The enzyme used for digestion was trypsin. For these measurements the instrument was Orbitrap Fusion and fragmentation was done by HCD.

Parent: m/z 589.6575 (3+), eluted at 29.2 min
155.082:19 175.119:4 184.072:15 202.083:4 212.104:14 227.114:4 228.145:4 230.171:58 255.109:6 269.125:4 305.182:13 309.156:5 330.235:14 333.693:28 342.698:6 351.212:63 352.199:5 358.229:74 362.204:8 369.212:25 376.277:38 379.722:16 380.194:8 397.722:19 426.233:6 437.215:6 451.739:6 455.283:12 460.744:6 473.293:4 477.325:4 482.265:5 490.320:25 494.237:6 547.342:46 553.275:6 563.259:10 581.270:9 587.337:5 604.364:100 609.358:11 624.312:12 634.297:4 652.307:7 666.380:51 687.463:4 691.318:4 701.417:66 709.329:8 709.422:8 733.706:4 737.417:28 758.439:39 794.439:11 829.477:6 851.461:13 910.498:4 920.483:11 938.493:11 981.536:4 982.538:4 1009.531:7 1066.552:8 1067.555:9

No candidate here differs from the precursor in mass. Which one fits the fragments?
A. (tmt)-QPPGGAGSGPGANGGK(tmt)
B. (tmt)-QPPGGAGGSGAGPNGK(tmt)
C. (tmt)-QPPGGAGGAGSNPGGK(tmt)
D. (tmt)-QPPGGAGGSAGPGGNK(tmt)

Pick D, (tmt)-QPPGGAGGSAGPGGNK(tmt). The b and y ions that match come to 11 for A, 14 for B, 12 for C and 19 for D.

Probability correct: 99%
Ion assignments: 155.082 (internal PG), 184.072 (internal GGS-H2O), 202.083 (internal GGS), 212.104 (internal PGG), 230.171 (whole tag), 269.125 (internal GPGG), 309.156 (internal PPGG), 330.235 (a1), 342.698 (y5-NH3^2), 351.212 (y5^2), 358.229 (b1), 376.277 (y1), 379.722 (y6^2), 380.194 (internal PPGGA), 437.215 (internal PPGGAG), 455.283 (b2), 473.293 (y2-NH3), 490.320 (y2), 547.342 (y3), 587.337 (y4-NH3), 604.364 (y4), 609.358 (b4), 666.380 (b5), 701.417 (y5), 709.422 (a6), 737.417 (b6), 758.439 (y6), 794.439 (b7), 829.477 (y7), 851.461 (b8), 910.498 (a9), 920.483 (b9-H2O), 938.493 (b9), 981.536 (a10), 982.538 (a10 isotope), 1009.531 (b10), 1066.552 (b11), 1067.555 (b11 isotope)